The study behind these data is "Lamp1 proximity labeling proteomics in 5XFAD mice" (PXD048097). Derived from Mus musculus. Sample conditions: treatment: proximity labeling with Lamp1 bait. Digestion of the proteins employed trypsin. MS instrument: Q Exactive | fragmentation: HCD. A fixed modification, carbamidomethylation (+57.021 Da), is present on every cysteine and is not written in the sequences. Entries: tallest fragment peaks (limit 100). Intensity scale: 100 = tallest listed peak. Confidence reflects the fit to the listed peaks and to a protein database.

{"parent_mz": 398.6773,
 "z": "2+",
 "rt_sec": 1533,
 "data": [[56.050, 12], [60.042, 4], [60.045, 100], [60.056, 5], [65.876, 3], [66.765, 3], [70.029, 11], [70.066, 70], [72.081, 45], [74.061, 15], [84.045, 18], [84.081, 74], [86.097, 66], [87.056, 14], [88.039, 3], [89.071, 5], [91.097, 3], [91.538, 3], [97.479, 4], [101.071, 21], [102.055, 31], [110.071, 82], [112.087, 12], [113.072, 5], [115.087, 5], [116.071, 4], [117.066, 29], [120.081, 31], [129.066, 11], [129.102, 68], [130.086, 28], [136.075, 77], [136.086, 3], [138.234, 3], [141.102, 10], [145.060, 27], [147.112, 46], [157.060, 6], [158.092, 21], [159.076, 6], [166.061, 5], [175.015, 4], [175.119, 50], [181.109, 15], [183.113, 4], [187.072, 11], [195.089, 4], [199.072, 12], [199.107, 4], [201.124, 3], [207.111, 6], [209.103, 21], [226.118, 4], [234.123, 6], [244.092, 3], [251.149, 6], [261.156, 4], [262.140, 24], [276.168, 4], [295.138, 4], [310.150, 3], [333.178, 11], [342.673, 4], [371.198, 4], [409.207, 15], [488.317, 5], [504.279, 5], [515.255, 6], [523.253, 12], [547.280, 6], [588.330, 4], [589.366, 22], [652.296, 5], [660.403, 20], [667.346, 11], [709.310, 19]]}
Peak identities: 147.112 y1 +K, 262.140 y2 +D, 409.207 y3 +F, 523.253 y4 +N, 652.296 y5 +E, 709.310 y6 +G, 145.060 b2 +SG, 129.102 y1-H2O, 130.086 y1-NH3, 60.045 a1, 117.066 a2, 84.045 imm(E-H2O), 84.081 imm(K-NH3), 87.056 imm(N), 88.039 imm(D), 102.055 imm(E), 120.081 imm(F)
Best match: SGENFDK
How sure: confident, 99%
Calculated monoisotopic mass: 795.3399 Da
Mass error: +0.2 ppm
Matched intensity: 41%
Backbone bonds with an ion: 6 of 6
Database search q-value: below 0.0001
Protein: Protein kinase C gamma type (Prkcg, P63318)
Precursor neutral mass: 795.340 Da
Residues the ladder does not order: none
Likely interfering peptide: HATIVTR [z=2] - 175.119 y1, 209.103 b2, 276.168 y2, 310.150 b3, 488.317 y4, 589.366 y5, 660.403 y6